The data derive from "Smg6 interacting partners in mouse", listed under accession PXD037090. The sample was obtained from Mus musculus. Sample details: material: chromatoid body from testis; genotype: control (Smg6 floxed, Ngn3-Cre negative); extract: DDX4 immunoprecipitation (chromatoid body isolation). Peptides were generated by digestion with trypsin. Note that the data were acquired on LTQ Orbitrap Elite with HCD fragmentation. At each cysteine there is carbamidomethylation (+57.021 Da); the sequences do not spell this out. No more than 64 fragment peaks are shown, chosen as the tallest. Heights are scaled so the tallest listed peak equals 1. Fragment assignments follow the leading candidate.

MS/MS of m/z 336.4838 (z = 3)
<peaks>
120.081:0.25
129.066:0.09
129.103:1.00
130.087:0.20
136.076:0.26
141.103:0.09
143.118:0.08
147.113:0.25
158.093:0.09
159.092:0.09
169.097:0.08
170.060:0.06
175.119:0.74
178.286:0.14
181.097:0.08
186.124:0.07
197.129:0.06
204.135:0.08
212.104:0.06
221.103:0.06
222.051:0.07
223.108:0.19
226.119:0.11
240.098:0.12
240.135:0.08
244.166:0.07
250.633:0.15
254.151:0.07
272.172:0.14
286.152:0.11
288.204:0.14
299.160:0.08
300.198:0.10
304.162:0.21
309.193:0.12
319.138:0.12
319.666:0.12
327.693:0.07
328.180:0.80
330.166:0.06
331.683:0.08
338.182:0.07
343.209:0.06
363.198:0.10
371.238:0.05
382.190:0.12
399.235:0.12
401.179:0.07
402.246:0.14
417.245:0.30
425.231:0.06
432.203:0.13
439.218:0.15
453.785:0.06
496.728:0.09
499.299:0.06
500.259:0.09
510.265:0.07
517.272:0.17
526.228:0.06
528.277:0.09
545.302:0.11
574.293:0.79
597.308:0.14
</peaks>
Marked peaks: 175.119 [y(1) +R], 363.198 [y(3) +ST], 500.259 [y(4) +H], 250.633 [y(4)^2+], 597.308 [y(5) +P], 299.160 [y(5)^2+], 158.093 [y(1)-NH3], 223.108 [a(2)], 136.076 [Imm-Y]
Candidates:
- SYCPHSTR (95%)
Molecular formula: C41H62N14O14S | Monoisotopic mass: 1006.4291 Da | Precursor mass error: +0.5 ppm | Explained intensity: 18% | Source protein: Thioredoxin reductase 3 (Txnrd3, Q99MD6) | Precursor neutral mass: 1006.430 Da